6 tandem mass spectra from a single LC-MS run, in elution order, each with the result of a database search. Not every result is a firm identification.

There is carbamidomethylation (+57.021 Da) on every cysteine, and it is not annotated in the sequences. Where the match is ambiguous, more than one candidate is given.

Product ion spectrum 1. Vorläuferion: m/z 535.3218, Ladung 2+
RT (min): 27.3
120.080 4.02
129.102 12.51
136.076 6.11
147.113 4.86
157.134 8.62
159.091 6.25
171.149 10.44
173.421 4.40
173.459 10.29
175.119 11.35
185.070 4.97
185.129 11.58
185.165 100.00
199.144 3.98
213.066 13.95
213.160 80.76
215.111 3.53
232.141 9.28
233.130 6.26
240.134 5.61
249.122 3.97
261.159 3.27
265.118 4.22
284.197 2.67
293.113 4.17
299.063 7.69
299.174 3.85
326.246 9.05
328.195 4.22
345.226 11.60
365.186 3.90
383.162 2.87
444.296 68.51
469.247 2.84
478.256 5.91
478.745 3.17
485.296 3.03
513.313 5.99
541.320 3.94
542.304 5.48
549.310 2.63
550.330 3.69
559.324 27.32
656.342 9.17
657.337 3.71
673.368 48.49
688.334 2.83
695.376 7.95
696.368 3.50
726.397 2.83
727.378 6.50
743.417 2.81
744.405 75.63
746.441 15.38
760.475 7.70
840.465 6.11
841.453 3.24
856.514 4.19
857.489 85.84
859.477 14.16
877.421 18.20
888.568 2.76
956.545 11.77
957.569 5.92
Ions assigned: 175.119 [y1], 232.141 [y2], 345.226 [y3], 444.296 [y4], 559.324 [y5], 673.368 [y6], 744.405 [y7], 857.489 [y8], 213.160 [b2], 326.246 [b3], 328.195 [y3-NH3], 656.342 [y6-NH3], 727.378 [y7-NH3], 840.465 [y8-NH3], 185.165 [a2], 157.134 [int IA-CO], 185.129 [int IA], 284.197 [int VIA], 299.174 [int IAN]
Potential peptides:
1. IVIANN[Deamidated]VIGR: 0.99
Mods: deamidation on N6
Share of listed intensity explained: 68%
Precursor neutral mass: 1068.629 Da

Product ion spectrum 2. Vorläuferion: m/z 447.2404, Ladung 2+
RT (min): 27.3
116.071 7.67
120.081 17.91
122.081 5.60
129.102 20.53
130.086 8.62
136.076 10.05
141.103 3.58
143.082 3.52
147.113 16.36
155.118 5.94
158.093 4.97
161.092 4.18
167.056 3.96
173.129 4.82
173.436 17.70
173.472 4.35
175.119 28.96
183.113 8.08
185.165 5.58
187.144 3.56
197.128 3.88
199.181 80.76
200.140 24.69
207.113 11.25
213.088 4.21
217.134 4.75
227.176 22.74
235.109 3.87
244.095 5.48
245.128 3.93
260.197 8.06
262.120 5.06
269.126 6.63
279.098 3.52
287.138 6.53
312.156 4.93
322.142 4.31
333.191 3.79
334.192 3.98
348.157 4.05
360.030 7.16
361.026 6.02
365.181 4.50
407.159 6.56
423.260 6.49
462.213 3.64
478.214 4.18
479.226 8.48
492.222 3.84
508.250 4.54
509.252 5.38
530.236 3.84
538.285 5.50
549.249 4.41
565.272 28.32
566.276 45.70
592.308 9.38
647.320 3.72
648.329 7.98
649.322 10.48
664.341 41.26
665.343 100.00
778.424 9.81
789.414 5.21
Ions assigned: 147.113 [y1], 365.181 [y2], 479.226 [y3], 592.308 [y4], 129.102 [y1-H2O], 130.086 [y1-NH3], 348.157 [y2-NH3], 789.414 [y6-NH3], 161.092 [a2]
Potential peptides:
1. STILNW[Dioxidation]K: 0.40
2. NLQDYLK: 0.25
3. something else: 0.35
The fragments do not clearly separate these candidates.
Precursor neutral mass: 892.466 Da

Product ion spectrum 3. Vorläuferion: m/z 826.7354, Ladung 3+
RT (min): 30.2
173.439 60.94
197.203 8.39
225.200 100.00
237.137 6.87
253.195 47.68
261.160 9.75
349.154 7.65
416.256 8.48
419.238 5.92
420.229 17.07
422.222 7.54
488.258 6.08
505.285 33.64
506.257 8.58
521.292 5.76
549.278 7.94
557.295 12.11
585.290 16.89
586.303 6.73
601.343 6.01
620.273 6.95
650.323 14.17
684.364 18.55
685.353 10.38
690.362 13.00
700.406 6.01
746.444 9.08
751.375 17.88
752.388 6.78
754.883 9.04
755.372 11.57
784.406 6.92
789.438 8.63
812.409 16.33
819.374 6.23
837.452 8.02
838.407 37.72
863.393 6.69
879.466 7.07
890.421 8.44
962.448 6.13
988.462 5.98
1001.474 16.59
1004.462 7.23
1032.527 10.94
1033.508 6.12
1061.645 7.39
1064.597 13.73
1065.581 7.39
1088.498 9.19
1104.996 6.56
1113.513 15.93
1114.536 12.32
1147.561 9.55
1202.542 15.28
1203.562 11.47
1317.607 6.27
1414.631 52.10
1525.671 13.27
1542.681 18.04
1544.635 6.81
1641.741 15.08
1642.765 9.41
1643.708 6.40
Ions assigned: 420.229 [y4], 549.278 [y5], 650.323 [y6], 751.375 [y7], 838.407 [y8], 1001.474 [y9], 1088.498 [y10], 1202.542 [y11], 1414.631 [y13], 1542.681 [y14], 1641.741 [y15], 1113.513 [y20^2], 253.195 [b2], 416.256 [b3], 601.343 [b5], 700.406 [b6], 837.452 [b7], 419.238 [b7^2], 1064.597 [b9], 1525.671 [y14-NH3], 1104.996 [y20-NH3^2], 812.409 [b14-NH3^2], 225.200 [a2], 237.137 [int VH], 349.154 [int YAN], 422.222 [int ANVH]
Potential peptides:
1. [Delta:H(2)C(2)]-ILYANVHVQPDNSYSTTESGTR: 0.40
2. something else: 0.60
Precursor neutral mass: 2477.184 Da

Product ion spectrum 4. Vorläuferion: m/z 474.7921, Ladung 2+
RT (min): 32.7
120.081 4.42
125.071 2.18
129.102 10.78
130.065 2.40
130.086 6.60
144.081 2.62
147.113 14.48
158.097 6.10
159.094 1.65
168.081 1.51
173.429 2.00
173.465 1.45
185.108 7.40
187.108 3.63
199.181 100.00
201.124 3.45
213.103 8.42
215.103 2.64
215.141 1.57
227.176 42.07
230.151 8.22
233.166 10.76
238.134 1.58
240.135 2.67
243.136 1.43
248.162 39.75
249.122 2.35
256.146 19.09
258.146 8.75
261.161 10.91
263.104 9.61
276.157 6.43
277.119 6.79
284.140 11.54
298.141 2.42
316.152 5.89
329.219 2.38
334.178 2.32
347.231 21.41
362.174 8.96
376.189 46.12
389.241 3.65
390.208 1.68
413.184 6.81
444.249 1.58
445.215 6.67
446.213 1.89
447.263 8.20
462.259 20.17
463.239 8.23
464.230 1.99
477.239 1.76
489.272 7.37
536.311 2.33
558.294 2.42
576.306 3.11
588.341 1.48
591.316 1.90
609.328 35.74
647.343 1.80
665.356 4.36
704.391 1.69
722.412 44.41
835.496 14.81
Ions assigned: 147.113 [y1], 248.162 [y2], 347.231 [y3], 462.259 [y4], 609.328 [y5], 722.412 [y6], 835.496 [y7], 227.176 [b2], 129.102 [y1-H2O], 130.086 [y1-NH3], 230.151 [y2-H2O], 329.219 [y3-H2O], 444.249 [y4-H2O], 591.316 [y5-H2O], 199.181 [a2], 187.108 [int DV-CO], 201.124 [int VT], 215.103 [int DV], 233.166 [int IF-CO], 261.161 [int IF], 263.104 [int FD], 298.141 [int DVT-H2O], 316.152 [int DVT], 362.174 [int FDV], 376.189 [int IFD], 489.272 [int LIFD], 120.081 [imm. F]
Potential peptides:
1. ILIFDVTK: 0.99
Mods: none
Share of listed intensity explained: 75%
Precursor neutral mass: 947.570 Da

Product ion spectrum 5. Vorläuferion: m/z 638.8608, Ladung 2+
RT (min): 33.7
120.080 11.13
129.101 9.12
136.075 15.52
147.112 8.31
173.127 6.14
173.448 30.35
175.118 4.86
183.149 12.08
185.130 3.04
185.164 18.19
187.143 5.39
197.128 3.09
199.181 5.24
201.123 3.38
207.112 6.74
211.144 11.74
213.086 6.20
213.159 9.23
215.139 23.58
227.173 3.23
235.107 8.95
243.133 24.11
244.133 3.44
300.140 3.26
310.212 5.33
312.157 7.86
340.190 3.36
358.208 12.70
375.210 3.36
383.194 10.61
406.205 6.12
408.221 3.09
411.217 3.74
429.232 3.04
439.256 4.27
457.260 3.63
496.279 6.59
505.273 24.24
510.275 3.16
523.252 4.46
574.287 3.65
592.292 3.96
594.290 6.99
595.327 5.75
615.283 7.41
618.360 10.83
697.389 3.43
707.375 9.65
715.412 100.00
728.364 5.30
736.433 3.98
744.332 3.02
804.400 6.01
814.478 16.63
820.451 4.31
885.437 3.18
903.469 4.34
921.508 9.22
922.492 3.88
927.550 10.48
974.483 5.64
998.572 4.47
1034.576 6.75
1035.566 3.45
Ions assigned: 147.112 [y1], 408.221 [y3], 523.252 [y4], 594.290 [y5], 707.375 [y6], 820.451 [y7], 921.508 [y8], 1034.576 [y9], 243.133 [b2], 457.260 [b4], 129.101 [y1-H2O], 439.256 [b4-H2O], 215.139 [a2], 120.080 [imm. F]
Potential peptides:
1. IEITIIAN[Deamidated]NFK: 0.90
2. IEITIIANN[Deamidated]FK: 0.05
The fragments leave the site open.
Mods: deamidation on N8
Share of listed intensity explained: 22%
Precursor neutral mass: 1275.707 Da

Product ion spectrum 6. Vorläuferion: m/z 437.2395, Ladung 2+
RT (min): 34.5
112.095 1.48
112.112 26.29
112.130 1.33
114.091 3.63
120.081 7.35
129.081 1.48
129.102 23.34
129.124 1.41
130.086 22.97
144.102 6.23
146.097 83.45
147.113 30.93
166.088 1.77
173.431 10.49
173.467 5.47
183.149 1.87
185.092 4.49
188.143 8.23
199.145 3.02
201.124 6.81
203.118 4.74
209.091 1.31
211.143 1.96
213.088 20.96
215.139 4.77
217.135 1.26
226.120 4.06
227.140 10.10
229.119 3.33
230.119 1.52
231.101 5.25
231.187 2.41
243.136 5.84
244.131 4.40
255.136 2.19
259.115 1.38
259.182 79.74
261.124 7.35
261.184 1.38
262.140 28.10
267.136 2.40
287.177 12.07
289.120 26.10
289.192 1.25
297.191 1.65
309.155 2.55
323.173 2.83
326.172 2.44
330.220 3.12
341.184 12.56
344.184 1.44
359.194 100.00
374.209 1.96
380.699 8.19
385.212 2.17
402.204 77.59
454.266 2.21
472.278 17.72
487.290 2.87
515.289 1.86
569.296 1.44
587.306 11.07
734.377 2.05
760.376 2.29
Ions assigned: 147.113 [y1], 262.140 [y2], 359.194 [y3], 472.278 [y4], 587.306 [y5], 734.377 [y6], 287.177 [b2], 402.204 [b3], 515.289 [b4], 129.102 [y1-H2O], 130.086 [y1-NH3], 244.131 [y2-H2O], 341.184 [y3-H2O], 454.266 [y4-H2O], 569.296 [y5-H2O], 112.112 [a1], 259.182 [a2], 374.209 [a3], 487.290 [a4], 183.149 [int LP-CO], 185.092 [int PD-CO], 201.124 [int DL-CO], 211.143 [int LP], 213.088 [int PD], 229.119 [int DL], 326.172 [int DLP], 120.081 [imm. F]
Potential peptides:
1. [Delta:H(2)C(2)]-LFDLPDK: 0.90
Mods: an acetaldehyde adduct on the N-terminus
Share of listed intensity explained: 68%
Precursor neutral mass: 872.464 Da

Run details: The sample was sourced from Fusobacterium nucleatum subsp. nucleatum ATCC 23726. The sample: strain: ATCC 23726. The protein sample was treated with trypsin for digestion. Spectra were acquired by HCD fragmentation; the instrument was Orbitrap Fusion.